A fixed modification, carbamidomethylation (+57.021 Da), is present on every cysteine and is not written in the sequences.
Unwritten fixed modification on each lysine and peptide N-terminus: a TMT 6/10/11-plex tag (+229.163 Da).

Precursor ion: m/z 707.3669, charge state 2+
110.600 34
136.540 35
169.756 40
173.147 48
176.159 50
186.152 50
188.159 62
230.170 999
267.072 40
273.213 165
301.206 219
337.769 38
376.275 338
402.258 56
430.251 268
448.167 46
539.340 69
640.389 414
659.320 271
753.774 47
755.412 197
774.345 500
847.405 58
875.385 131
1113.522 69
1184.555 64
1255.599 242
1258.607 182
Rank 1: AENDDTYK [very high]
Theoretical neutral mass: 1412.7189 Da
Intensity explained: 78%
From protein: Mitogen-activated protein kinase kinase kinase 1 (MAP3K1, Q13233)
Residues: 1161-1168
Taxon: Homo sapiens
Stretches of unproven order: N3-D4
What each peak is: 230.170 = whole tag | 273.213 = a1 | 301.206 = b1 | 376.275 = y1 | 402.258 = a2 | 430.251 = b2 | 539.340 = y2 | 640.389 = y3 | 659.320 = b4 | 755.412 = y4 | 774.345 = b5 | 875.385 = b6 | 1113.522 = y7

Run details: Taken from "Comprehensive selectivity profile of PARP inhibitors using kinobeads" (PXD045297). Biological source: Homo sapiens. Experimental condition: material: lysate mix of HEK293, K-562, HepG2 cells and placenta; method: kinobeads pull-down, TMT labelled. Protease used: trypsin.